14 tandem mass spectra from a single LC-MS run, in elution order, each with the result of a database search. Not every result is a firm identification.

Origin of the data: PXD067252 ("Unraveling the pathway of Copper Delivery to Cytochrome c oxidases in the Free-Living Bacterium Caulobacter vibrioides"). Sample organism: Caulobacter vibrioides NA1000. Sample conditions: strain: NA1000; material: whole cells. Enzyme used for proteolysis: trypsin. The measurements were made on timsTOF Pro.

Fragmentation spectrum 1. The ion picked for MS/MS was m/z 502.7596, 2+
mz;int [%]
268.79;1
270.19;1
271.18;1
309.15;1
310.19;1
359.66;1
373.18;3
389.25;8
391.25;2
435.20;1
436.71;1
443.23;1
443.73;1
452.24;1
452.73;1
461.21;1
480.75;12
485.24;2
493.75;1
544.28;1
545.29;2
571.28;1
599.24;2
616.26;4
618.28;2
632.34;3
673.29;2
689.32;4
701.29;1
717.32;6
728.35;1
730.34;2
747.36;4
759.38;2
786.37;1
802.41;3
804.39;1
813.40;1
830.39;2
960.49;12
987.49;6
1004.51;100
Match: TRDQDTLR
Reliability: firm, 99%
Matched peaks:
270.19: y2-H2O
271.18: y2-NH3
373.18: b3
389.25: y3
443.23: y7-H2O++
443.73: y7-NH3++
452.24: y7++
493.75: precursor-H2O++
599.24: b5-NH3
616.26: b5
632.34: y5
689.32: a6
717.32: b6
730.34: y6-NH3
747.36: y6
802.41: a7
830.39: b7
1004.51: precursor

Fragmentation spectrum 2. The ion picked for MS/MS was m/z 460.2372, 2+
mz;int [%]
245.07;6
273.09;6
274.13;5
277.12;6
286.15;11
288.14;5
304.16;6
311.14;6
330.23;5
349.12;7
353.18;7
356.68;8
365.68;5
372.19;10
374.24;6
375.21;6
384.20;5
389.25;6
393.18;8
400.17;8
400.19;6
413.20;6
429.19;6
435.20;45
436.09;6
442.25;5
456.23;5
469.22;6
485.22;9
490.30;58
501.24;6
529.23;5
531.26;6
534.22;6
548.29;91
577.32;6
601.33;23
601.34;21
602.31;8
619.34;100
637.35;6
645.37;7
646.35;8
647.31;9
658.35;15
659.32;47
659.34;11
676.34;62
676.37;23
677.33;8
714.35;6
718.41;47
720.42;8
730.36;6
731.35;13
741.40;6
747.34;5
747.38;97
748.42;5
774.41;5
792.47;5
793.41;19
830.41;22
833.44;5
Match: ATAQLMER
Reliability: firm, 99%
Matched peaks:
286.15: y2-H2O
304.16: y2
365.68: y6-NH3++
372.19: b4
435.20: y3
531.26: y4-NH3
548.29: y4
659.32: y5-NH3
676.34: y5
730.36: y6-NH3
747.38: y6
830.41: y7-H2O
Likely co-fragmented peptide: SDVETTLR (2+, m/z 460.74): y3 389.25, y4 490.30, y5 619.34, y6 718.41, y7 833.44

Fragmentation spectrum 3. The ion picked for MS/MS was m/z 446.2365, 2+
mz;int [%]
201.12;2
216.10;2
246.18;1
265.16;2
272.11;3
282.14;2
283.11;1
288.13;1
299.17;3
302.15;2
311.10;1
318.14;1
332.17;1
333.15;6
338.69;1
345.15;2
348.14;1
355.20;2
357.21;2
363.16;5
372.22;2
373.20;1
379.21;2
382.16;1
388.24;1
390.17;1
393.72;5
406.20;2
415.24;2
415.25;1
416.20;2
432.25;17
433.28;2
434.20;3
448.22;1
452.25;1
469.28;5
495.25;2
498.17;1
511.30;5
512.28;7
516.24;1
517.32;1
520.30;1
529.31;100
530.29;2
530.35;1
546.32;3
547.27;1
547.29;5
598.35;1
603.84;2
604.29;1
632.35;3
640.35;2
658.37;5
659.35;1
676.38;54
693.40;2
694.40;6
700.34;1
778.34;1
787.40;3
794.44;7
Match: SQFPGLSR
Reliability: good, 90%
Matched peaks:
201.12: internal LS
216.10: b2
265.16: y5++
338.69: y6++
345.15: b3-H2O
363.16: b3
393.72: y7-H2O++
415.24: y4-NH3
432.25: y4
511.30: y5-H2O
512.28: y5-NH3
529.31: y5
658.37: y6-H2O
659.35: y6-NH3
676.38: y6
700.34: b7-NH3
787.40: y7-NH3

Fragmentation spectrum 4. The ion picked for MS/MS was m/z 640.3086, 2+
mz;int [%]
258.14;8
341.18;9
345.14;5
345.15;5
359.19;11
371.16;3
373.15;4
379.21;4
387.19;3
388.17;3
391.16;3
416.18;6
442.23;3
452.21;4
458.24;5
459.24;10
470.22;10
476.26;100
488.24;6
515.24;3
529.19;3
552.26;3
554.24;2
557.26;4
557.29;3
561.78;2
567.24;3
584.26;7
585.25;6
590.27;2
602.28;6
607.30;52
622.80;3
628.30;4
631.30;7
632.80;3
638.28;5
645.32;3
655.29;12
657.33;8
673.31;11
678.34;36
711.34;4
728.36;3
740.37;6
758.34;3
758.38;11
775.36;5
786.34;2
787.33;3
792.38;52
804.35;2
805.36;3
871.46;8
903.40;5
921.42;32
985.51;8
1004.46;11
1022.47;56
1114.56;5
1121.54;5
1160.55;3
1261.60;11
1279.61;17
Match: TGVTENAMPFGR
Reliability: firm, 99%
Matched peaks:
258.14: b3
341.18: b4-H2O
345.14: internal TEN
359.19: b4
379.21: y3
416.18: internal TENA
452.21: y8-H2O++
459.24: y4-NH3
476.26: y4
488.24: b5
585.25: b6-NH3
590.27: y5-NH3
602.28: b6
607.30: y5
631.30: precursor-H2O++
645.32: a7
673.31: b7
678.34: y6
775.36: y7-NH3
786.34: b8-H2O
787.33: b8-NH3
792.38: y7
804.35: b8
921.42: y8
1004.46: y9-H2O
1022.47: y9
1121.54: y10
1160.55: y11-H2O
1279.61: precursor

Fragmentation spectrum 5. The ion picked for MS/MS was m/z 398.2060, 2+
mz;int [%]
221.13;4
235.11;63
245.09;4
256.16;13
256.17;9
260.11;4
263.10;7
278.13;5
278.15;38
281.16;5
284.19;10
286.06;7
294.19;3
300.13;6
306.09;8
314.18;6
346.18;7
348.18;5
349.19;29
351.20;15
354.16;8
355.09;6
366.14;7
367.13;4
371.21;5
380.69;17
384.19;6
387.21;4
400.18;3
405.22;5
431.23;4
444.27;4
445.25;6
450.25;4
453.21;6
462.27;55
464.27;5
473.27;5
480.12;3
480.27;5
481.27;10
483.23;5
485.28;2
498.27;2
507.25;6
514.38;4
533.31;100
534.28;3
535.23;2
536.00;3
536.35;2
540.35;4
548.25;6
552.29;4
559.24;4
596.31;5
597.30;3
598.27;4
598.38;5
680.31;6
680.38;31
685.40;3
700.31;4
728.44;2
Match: DFALAMK
Reliability: firm, 99%
Matched peaks:
235.11: a2
245.09: b2-H2O
256.17: internal ALA
263.10: b2
278.15: y2
349.19: y3
445.25: y4-NH3
462.27: y4
533.31: y5
680.38: y6

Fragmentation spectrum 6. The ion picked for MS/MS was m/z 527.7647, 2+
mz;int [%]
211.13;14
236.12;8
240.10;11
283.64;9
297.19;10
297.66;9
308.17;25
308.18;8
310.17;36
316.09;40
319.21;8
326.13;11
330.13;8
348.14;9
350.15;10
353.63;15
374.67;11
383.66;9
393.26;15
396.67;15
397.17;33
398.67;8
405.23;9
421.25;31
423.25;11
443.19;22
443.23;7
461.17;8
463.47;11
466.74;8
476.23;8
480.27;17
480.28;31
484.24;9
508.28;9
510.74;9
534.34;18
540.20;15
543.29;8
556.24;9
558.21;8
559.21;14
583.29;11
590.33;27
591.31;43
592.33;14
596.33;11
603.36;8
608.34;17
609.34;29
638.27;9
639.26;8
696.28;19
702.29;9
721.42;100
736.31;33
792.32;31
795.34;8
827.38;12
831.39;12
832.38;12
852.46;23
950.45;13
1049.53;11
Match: DSMLQGLYK
Reliability: firm, 99%
Matched peaks:
310.17: y2
316.09: b3-H2O
423.25: y3
480.28: y4
558.21: b5-NH3
591.31: y5-NH3
608.34: y5
721.42: y6
852.46: y7

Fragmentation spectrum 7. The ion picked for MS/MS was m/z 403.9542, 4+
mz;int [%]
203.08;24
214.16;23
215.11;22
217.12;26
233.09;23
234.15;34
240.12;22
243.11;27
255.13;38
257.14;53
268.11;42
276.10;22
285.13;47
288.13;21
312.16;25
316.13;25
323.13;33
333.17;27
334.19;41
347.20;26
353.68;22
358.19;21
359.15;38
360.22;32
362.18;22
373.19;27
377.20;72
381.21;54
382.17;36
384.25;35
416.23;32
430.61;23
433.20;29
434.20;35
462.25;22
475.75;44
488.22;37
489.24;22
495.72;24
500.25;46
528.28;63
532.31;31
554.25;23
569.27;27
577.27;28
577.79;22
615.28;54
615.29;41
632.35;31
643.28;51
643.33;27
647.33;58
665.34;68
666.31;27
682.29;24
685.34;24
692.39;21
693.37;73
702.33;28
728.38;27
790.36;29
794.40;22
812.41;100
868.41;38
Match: ISEIDDKFHFFSK
Reliability: good, 90%
Matched peaks:
217.12: y2-NH3
234.15: y2
312.16: b3-H2O
333.17: y5++
359.15: internal DDK
381.21: y3
382.17: internal FFS
528.28: y4
577.27: y9-NH3++
647.33: y5-H2O
665.34: y5
794.40: y6-H2O
812.41: y6

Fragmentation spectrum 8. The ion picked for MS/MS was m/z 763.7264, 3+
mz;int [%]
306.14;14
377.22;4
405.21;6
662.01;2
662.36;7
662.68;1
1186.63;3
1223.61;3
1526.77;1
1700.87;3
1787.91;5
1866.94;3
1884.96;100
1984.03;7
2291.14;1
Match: TGFVPSGSGAIEPGRVDPFVSGR
Reliability: good, 90%
Matched peaks:
306.14: b3
377.22: a4
405.21: b4
662.01: y20+++
662.36: y6
1186.63: y11
1700.87: y17
1787.91: y18
1866.94: y19-H2O
1884.96: y19
1984.03: y20

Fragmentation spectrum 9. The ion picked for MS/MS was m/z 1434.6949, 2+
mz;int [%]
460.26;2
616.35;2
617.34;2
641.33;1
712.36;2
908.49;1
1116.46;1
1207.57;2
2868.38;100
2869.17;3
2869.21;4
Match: ALAAEAGAGPVAQDC[Carbamidomethyl]VETAGQGVEGVIDGR
Reliability: tentative, 60%
Matched peaks:
460.26: y4
616.35: y6
712.36: b9
908.49: b11
2868.38: precursor

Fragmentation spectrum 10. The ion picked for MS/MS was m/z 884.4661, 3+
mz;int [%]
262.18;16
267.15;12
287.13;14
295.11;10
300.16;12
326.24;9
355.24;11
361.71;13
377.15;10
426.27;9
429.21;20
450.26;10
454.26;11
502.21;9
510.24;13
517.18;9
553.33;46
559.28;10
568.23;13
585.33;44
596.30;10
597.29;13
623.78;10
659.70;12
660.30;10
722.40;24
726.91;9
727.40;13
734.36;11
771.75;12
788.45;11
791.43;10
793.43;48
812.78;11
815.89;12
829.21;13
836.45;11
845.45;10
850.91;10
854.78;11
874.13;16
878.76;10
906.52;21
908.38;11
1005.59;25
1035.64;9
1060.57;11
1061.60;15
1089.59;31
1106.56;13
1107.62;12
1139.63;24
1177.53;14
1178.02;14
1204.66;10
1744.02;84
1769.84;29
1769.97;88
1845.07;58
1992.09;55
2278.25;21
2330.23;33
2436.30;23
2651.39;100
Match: TNASTGQM[Oxidation]TPATSGVLLVLAHPALER
Reliability: firm, 99%
Matched peaks:
287.13: b3
326.24: internal VLL
361.71: y6++
377.15: internal QM[Oxidation]T
585.33: y5
660.30: b7
722.40: y6
793.43: y7
906.52: y8
908.38: b9
1005.59: y9
1060.57: y20++
1107.62: y22-CH4SO++
1139.63: y22++
1177.53: b12
1744.02: y17
1845.07: y18
1992.09: y19
2278.25: y22
2330.23: b24-H2O
2436.30: y24
2651.39: precursor

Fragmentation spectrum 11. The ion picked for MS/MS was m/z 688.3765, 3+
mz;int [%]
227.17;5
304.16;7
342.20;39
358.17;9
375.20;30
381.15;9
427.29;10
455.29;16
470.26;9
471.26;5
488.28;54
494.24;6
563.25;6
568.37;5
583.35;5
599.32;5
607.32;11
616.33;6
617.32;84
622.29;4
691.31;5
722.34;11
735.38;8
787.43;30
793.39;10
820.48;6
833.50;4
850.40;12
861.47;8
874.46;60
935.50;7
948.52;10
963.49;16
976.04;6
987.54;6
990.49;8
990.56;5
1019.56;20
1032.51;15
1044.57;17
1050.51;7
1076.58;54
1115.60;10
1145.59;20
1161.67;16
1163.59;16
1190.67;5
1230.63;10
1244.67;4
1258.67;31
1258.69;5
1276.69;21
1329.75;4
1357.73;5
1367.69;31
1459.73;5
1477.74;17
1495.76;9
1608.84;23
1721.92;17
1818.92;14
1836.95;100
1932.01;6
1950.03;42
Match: ILDLIQHDAGLSVAEIAER
Reliability: firm, 99%
Matched peaks:
227.17: b2
304.16: y2
342.20: b3
358.17: y3-NH3
375.20: y3
381.15: internal QHD
427.29: a4
455.29: b4
470.26: internal DLIQ
471.26: y4-NH3
488.28: y4
494.24: internal IQHD
568.37: b5
599.32: y5-H2O
617.32: y5
787.43: y7
833.50: b7
861.47: y16++
874.46: y8
948.52: b8
987.54: y9
1019.56: b9
1044.57: y10
1076.58: b10
1115.60: y11
1230.63: y12
1258.67: b12-H2O
1276.69: b12
1357.73: b13-H2O
1367.69: y13
1477.74: y14-H2O
1495.76: y14
1608.84: y15
1721.92: y16
1818.92: y17-H2O
1836.95: y17
1932.01: y18-H2O
1950.03: y18

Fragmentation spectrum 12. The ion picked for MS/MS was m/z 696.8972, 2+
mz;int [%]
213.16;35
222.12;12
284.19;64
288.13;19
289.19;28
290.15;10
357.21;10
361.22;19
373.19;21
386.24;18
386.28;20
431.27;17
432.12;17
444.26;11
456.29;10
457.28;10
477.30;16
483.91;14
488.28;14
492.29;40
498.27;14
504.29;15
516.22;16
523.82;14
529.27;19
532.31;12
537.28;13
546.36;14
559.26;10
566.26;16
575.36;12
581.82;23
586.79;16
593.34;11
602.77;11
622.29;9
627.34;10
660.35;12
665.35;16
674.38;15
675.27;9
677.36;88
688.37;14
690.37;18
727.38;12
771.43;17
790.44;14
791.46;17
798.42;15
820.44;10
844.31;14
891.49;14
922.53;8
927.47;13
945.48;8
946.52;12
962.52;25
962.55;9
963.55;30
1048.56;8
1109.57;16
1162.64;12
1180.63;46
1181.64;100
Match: IVAFATLWTTAAK
Reliability: firm, 99%
Matched peaks:
213.16: b2
284.19: b3
289.19: y3
290.15: internal AFA
431.27: b4
581.82: y11-H2O++
677.36: y6
790.44: y7
891.49: y8
962.52: y9
1162.64: y11-H2O
1180.63: y11

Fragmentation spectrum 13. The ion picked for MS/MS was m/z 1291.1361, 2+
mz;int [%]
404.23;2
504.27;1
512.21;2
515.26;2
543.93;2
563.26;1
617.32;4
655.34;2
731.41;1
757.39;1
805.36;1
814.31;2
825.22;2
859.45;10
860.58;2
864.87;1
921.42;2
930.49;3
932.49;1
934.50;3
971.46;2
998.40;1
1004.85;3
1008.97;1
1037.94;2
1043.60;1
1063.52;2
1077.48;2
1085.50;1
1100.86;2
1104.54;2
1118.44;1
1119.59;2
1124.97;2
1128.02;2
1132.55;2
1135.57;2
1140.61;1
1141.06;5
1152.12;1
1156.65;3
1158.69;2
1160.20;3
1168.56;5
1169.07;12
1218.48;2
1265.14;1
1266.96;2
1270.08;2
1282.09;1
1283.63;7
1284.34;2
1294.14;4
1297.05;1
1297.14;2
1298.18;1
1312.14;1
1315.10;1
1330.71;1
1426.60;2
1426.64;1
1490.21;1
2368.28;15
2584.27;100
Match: VFGPGGM[Oxidation]TQDAANYLLAEINVQEK
Reliability: good, 90%
Matched peaks:
515.26: b6
617.32: y5
859.45: y7
930.49: y8
1077.48: b11
1156.65: y10

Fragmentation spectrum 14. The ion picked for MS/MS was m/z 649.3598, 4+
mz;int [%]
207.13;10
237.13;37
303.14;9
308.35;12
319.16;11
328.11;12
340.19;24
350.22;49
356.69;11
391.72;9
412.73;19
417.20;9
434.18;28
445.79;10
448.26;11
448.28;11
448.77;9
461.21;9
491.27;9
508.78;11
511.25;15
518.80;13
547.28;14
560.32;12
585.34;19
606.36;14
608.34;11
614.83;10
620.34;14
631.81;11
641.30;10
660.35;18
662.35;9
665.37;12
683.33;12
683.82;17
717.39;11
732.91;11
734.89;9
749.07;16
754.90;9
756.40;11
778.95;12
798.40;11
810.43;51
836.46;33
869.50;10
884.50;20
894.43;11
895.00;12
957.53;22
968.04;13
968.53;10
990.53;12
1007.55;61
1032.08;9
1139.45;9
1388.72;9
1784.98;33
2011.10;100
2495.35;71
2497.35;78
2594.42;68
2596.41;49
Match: VHLPHPEILTAMRPGATLLLDDGK
Reliability: firm, 99%
Matched peaks:
237.13: b2
319.16: y3
350.22: b3
434.18: y4
518.80: b9++
547.28: y5
560.32: b10-H2O++
660.35: y6
749.07: y21+++
756.40: y7-NH3
810.43: b7
836.46: y16++
884.50: y17-NH3++
957.53: y18++
968.04: b18++
1784.98: y17
2011.10: y19
2495.35: y23
2594.42: precursor